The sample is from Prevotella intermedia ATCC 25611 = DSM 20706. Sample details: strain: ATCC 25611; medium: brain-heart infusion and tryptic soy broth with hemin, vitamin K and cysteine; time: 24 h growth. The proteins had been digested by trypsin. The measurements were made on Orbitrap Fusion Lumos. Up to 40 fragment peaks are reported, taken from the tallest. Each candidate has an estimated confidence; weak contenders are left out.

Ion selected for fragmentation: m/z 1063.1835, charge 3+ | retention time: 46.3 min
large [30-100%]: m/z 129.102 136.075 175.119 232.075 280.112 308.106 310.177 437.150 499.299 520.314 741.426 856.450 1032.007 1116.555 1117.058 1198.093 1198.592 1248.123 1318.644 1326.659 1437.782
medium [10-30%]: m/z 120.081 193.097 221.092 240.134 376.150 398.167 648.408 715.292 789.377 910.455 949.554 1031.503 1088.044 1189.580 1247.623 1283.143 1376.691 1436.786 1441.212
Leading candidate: C[Carbamidomethyl]FEVSAVYGLGWGHVFNHRDDLEPINR (probable)
Modifications: carbamidomethylation on C1
Chemical formula: C143H207N41O41S
Mass error: +6.0 ppm
Bonds covered: 13 of 26
Ions assigned: 175.119 [y1] | 499.299 [y4] | 741.426 [y6] | 856.450 [y7] | 1031.503 [y17 2+] | 1088.044 [y18 2+] | 1116.555 [y19 2+] | 1198.093 [y20 2+] | 1247.623 [y21 2+] | 1283.143 [y22 2+] | 1326.659 [y23 2+] | 308.106 [b2] | 437.150 [b3] | 1189.580 [y20-NH3 2+] | 280.112 [a2] | 193.097 [internal-YG-CO] | 221.092 [internal-YG] | 120.081 [imm. F] | 136.075 [imm. Y] | 1032.007 [y17 2+ 13C] | 1117.058 [y19 2+ 13C] | 1198.592 [y20 2+ 13C] | 1248.123 [y21 2+ 13C]